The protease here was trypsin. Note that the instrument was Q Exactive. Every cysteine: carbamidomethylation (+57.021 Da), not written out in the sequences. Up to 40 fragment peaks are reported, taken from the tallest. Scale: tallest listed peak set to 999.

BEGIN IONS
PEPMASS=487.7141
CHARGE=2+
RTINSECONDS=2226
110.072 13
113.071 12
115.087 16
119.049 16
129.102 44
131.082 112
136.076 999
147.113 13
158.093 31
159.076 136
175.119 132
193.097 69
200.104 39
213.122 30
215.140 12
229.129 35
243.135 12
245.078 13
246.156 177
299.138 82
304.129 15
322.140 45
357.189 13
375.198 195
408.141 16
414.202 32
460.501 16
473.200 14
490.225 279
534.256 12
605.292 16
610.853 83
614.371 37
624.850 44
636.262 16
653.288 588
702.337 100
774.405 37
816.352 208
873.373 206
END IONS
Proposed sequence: TGYYDEAR
Match probability: 0.99
Modified residues: none; Chemical formula: C42H59N11O16; Monoisotopic mass: 973.4141 Da; Mass error: -0.5 ppm; Cleavages seen: 7 of 7; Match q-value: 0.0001; Observed mass: 973.414 Da
Peak annotations: {"y1": 175.119, "y2": 246.156, "y3": 375.198, "y4": 490.225, "y5": 653.288, "y6": 816.352, "y7": 873.373, "b2": 159.076, "b3": 322.140, "y1-NH3": 158.093, "y2-NH3": 229.129, "y3-H2O": 357.189, "y4-NH3": 473.200, "y5-NH3": 636.262, "b3-H2O": 304.129, "a2": 131.082, "DE internal": 245.078, "YDE internal": 408.141, "Y immonium": 136.076}